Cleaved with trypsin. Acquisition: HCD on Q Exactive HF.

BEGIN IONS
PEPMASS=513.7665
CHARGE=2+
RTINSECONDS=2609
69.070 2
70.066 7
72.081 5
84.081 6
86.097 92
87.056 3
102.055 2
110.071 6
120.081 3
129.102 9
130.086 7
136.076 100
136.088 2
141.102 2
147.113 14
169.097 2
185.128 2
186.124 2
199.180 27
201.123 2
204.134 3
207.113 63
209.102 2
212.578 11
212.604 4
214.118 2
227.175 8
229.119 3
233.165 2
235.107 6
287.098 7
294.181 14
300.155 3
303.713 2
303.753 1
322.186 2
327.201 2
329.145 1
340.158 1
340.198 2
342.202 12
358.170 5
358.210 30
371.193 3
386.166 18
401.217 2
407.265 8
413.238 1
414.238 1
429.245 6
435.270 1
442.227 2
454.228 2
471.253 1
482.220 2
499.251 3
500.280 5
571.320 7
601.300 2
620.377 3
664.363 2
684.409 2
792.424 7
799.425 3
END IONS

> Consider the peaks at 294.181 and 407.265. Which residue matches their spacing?
With a residue mass of 113.084, leucine or isoleucine (L/I) matches the gap of 113.084.

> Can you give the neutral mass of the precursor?
Neutral mass = 2 × (m/z − 1.00728) = 1025.518 Da.

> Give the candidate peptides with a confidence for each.
AYGDNVIFK - confident

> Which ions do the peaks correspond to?
72.081 → Imm-V
84.081 → Imm-K-NH3
86.097 → Imm-L/I
87.056 → Imm-N
120.081 → Imm-F
129.102 → y1-H2O
130.086 → y1-NH3
136.076 → Imm-Y
147.113 → y1
186.124 → internal NV-CO
207.113 → a2
214.118 → internal NV
235.107 → b2
287.098 → internal GDN
294.181 → y2
327.201 → internal NVI
329.145 → internal DNV
386.166 → internal GDNV
407.265 → y3
442.227 → internal DNVI
620.377 → y5
792.424 → y7
Apparently also in the isolation window: ILDLAAAPGGK (2+), giving y2 204.134, b2 227.175, b3 342.202, y4 358.210, y5 429.245, y6 500.280, y7 571.320, y9 799.425